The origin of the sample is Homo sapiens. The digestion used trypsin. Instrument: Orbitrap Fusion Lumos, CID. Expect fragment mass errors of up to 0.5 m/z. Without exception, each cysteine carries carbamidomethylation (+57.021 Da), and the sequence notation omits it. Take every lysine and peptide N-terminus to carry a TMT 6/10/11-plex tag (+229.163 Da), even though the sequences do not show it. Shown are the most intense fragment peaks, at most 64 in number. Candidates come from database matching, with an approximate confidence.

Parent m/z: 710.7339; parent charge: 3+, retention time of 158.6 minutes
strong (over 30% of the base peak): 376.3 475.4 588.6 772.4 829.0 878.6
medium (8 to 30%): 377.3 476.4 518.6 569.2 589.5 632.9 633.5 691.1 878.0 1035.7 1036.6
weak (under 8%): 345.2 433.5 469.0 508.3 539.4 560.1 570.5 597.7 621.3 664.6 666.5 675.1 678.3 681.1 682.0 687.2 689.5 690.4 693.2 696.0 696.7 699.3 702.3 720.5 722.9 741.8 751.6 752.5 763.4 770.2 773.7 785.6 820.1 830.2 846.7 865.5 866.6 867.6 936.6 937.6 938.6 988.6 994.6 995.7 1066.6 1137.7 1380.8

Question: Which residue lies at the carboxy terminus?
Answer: K, lysine.

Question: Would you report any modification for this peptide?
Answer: No reportable modification.

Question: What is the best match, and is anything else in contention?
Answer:
* TSGNYLAVTGADYIVK	confident

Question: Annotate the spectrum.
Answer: [(475.4, "y2"), (588.6, "y3"), (376.3, "y1"), (476.4, "y2 isotope"), (569.2, "b9++"), (633.5, "y10++"), (1035.7, "b8"), (377.3, "y1 isotope"), (632.9, "b11++"), (518.6, "b8++"), (589.5, "y3 isotope"), (878.0, "b15++"), (866.6, "y5"), (937.6, "y6"), (751.6, "y4"), (752.5, "b5"), (936.6, "b7"), (867.6, "y5 isotope"), (865.5, "b6"), (994.6, "y7"), (570.5, "y3-H2O"), (938.6, "y6 isotope")]

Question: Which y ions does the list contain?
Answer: y1, y2, y3, y4, y5, y6, y7 and y10.

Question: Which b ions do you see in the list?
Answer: b5, b6, b7, b8, b9, b11 and b15.